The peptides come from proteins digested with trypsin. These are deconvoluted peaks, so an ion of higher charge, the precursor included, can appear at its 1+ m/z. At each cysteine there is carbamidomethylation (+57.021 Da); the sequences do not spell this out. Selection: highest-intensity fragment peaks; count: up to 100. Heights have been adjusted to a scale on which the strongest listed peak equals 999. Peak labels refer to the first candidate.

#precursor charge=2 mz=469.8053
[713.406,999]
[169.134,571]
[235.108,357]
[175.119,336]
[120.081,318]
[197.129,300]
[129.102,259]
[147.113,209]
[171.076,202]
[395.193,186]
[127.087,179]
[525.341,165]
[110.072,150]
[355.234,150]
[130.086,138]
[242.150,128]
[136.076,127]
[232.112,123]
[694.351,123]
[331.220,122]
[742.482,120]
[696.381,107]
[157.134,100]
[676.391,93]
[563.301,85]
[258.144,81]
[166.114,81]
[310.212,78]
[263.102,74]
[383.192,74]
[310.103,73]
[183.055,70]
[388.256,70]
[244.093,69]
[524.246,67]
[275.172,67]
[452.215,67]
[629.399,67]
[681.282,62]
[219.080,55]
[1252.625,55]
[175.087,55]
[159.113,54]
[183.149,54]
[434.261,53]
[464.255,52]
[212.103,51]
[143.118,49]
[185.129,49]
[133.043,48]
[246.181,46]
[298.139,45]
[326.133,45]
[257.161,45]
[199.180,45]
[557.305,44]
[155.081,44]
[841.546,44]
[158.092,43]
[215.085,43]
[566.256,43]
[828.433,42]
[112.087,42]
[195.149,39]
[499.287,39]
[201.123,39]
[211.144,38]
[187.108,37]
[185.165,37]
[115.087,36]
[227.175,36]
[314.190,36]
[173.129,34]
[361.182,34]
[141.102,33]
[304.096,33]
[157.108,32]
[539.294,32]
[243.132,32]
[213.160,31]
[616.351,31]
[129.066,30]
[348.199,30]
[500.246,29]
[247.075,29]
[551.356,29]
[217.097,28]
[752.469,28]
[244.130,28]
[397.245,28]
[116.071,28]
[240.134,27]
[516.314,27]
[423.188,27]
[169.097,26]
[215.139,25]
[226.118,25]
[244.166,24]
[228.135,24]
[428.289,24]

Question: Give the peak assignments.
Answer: y1-H2O+ = 129.102, y1-NH3+ = 130.086, y1+ = 147.113, a2+ = 169.134, b2+ = 197.129, y2-H2O+ = 257.161, y2-NH3+ = 258.144, y2+ = 275.172, b3+ = 310.212, internal ILQ = 355.234, y3+ = 388.256, y4-NH3+ = 499.287, y4+ = 516.314, b5+ = 551.356, y5+ = 629.399, y6+ = 742.482, y7+ = 841.546

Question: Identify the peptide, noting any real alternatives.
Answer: {"PVILQIQK": "near certain"}

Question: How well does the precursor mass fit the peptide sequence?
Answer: The error is 0.0 ppm relative to the theoretical m/z of 469.8053.

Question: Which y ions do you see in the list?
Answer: y1, y2, y3, y4, y5, y6 and y7.